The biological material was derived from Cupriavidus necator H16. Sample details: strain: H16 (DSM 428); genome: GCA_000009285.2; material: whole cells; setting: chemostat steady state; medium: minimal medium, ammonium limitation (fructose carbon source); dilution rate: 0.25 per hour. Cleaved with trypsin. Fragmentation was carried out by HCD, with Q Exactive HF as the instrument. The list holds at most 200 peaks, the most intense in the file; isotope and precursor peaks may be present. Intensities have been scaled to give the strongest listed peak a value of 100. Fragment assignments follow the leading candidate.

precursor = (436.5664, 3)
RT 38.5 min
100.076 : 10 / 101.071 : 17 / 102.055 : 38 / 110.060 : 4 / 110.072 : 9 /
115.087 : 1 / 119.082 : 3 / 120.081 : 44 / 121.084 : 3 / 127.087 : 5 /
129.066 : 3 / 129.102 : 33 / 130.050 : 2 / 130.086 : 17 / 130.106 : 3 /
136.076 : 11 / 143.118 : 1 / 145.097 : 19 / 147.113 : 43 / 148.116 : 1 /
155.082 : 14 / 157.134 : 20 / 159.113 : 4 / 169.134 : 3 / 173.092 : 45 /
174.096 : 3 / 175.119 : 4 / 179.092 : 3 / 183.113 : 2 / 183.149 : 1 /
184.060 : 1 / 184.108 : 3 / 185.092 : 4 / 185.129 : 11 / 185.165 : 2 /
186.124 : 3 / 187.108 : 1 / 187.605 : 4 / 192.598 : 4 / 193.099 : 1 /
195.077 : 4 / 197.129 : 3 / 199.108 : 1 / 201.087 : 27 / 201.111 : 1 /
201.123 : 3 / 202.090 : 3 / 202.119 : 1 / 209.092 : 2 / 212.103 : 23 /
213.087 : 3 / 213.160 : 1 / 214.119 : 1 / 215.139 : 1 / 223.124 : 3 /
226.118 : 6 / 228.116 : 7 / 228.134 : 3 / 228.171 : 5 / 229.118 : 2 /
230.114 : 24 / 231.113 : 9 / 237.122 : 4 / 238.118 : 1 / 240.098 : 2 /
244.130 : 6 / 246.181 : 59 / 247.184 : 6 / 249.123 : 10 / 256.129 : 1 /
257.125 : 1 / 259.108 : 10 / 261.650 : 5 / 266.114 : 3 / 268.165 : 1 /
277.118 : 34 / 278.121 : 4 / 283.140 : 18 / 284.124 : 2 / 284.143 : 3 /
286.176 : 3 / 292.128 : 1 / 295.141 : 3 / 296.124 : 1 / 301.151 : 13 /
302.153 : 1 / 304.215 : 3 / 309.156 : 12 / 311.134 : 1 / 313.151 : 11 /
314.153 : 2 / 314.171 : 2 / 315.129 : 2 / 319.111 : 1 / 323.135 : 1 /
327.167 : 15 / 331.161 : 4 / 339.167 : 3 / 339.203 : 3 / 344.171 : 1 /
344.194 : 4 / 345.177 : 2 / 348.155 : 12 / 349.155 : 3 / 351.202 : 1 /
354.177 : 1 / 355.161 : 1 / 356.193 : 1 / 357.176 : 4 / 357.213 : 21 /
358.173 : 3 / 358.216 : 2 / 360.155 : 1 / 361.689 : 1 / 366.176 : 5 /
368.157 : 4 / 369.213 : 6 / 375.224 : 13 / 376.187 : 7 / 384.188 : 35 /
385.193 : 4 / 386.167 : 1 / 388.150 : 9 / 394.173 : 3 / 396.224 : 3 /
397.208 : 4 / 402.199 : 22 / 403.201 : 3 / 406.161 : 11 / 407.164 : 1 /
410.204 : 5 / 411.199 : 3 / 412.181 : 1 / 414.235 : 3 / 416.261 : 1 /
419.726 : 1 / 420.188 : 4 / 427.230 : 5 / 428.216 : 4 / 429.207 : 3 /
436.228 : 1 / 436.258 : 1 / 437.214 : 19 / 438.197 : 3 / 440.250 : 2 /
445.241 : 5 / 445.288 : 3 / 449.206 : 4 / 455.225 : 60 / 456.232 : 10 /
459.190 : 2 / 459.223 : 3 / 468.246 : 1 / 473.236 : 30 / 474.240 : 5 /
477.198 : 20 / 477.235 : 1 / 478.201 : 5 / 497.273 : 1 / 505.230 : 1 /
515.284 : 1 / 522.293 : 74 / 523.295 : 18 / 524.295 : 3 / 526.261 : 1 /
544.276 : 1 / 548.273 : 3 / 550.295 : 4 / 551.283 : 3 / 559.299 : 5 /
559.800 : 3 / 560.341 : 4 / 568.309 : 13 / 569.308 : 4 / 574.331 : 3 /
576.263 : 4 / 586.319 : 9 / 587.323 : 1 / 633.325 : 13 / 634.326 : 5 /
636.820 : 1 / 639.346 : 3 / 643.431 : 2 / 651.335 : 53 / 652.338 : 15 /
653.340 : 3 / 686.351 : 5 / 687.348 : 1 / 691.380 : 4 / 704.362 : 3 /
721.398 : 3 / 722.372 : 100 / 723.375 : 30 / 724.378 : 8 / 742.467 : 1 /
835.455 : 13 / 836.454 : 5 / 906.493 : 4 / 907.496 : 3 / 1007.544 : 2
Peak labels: 147.113 (y1), 246.181 (y2), 375.224 (y3), 522.293 (y4), 261.650 (y4^2), 651.335 (y5), 722.372 (y6), 361.689 (y6^2), 835.455 (y7), 906.493 (y8), 1007.544 (y9), 568.309 (y10^2), 173.092 (b2), 301.151 (b3), 402.199 (b4), 473.236 (b5), 586.319 (b6), 129.102 (y1-18), 130.086 (y1-17), 228.171 (y2-18), 357.213 (y3-18), 633.325 (y5-18), 704.362 (y6-18), 445.241 (y8-17^2), 559.299 (y10-18^2), 155.082 (b2-18), 283.140 (b3-18), 284.124 (b3-17), 384.188 (b4-18), 455.225 (b5-18), 639.346 (b7-18), 145.097 (a2), 157.134 (internal AI-28), 185.129 (internal AI), 201.087 (internal AE), 201.123 (internal EV-28), 202.119 (internal TQ-28), 212.103 (internal TQ-18), 229.118 (internal EV), 230.114 (internal TQ), 249.123 (internal EF-28), 259.108 (internal EF-18), 268.165 (internal TAI-18), 277.118 (internal EF), 286.176 (internal TAI), 313.151 (internal TQT-18), 314.171 (internal IAE), 331.161 (internal TQT), 348.155 (internal AEF), 358.173 (internal FEV-18), 376.187 (internal FEV), 388.150 (internal EFE-18), 406.161 (internal EFE), 414.235 (internal QTAI), 477.198 (internal AEFE), 505.230 (internal EFEV), 101.071 (imm(Q)), 102.055 (imm(E)), 120.081 (imm(F)), 121.084 (imm(F)+i), 130.106 (y1-18+i), 148.116 (y1+i), 174.096 (b2+i), 202.090 (internal AE+i), 247.184 (y2+i), 278.121 (internal EF+i), 284.143 (b3-18+i), 302.153 (b3+i), 314.153 (internal TQT-18+i), 349.155 (internal AEF+i), 358.216 (y3-18+i), 385.193 (b4-18+i), 403.201 (b4+i), 407.164 (internal EFE+i), 456.232 (b5-18+i), 474.240 (b5+i), 478.201 (internal AEFE+i), 523.295 (y4+i), 524.295 (y4+2i), 559.800 (y10-18^2+i), 587.323 (b6+i), 634.326 (y5-18+i), 652.338 (y5+i), 653.340 (y5+2i), 723.375 (y6+i), 724.378 (y6+2i), 836.454 (y7+i), 907.496 (y8+i)
Suggested sequence: ATQTAIAEFEVK
Posterior probability: 0.99
Modifications: none
Formula: C58H94N14O20
Monoisotopic mass: 1306.6769 Da
Mass error: +0.4 ppm
Intensity explained: 78%
Cleavages seen: 10 of 11
From protein: Large ribosomal subunit protein bL9 (rplI, Q0K9E8)
Location: 39-50
Species: Cupriavidus necator
Precursor neutral mass: 1306.677 Da
Order not shown by the fragments: A1-T2